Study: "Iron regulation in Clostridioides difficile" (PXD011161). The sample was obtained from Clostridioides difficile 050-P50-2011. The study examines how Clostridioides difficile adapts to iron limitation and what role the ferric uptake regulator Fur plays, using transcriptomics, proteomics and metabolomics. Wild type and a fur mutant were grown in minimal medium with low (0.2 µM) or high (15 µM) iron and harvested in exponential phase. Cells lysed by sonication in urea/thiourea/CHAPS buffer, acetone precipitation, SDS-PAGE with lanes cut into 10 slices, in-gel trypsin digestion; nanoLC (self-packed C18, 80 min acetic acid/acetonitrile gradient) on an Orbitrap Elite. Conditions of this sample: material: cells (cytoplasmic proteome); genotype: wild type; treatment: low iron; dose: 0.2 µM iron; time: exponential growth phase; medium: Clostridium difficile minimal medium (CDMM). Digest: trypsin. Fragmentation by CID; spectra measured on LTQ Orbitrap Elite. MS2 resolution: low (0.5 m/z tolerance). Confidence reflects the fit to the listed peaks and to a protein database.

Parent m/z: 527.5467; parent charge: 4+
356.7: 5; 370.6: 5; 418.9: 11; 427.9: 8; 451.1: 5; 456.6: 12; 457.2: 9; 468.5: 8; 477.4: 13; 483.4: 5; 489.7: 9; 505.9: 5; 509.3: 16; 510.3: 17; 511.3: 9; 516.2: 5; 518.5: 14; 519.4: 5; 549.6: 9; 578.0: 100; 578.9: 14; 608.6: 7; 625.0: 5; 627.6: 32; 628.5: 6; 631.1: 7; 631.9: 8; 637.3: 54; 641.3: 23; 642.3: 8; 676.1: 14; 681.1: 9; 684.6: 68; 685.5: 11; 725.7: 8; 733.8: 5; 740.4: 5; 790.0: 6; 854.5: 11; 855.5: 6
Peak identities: y10²⁺ (549.6) | y11²⁺ +G (578.0) | y12²⁺ +V (627.6) | y13²⁺ +N (684.6) | y14³⁺ +V (489.7) | y18³⁺ (637.3) | b6 (641.3) | b7 +V (740.4) | b8 +N (854.5) | b9²⁺ +V (477.4) | b10²⁺ +G (505.9) | b6 M+1 (642.3) | b8 M+1 (855.5)
Suggested sequence: VVSPEEVNVGDIIVVKPGEK
Confidence: 90%
Modified residues: none; Chemical formula: C94H159N23O31; Bond coverage: 6 of 19; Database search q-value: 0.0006; Neutral mass: 2106.158 Da; Order taken from the database: S3-E6, D11-K20